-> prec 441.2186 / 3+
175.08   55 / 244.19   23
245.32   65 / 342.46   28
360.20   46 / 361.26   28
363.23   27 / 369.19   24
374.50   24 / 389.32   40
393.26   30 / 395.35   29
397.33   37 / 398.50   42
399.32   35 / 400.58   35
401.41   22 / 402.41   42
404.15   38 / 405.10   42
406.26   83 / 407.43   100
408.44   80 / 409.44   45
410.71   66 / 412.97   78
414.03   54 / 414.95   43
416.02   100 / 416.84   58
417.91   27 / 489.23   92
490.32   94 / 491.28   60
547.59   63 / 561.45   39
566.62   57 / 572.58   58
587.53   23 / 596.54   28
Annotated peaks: 175.08 [y1], 389.32 [b4], 490.32 [b5]
Top candidate: AGEMTEVLTSQR (confidence 0.40) or other (confidence 0.60)
Observed mass: 1320.634 Da

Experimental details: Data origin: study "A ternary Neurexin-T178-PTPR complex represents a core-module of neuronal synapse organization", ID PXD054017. Species in the dataset: Mus musculus and Rattus norvegicus. Sample conditions: material: brain membrane fraction; genotype: NRX3 knockout; treatment: affinity purification with anti-NRX3; method: Orbitrap Elite, CID top10. Digestion enzyme: trypsin. Fragmentation technique: CID. Fragment m/z values are accurate only to about 0.5.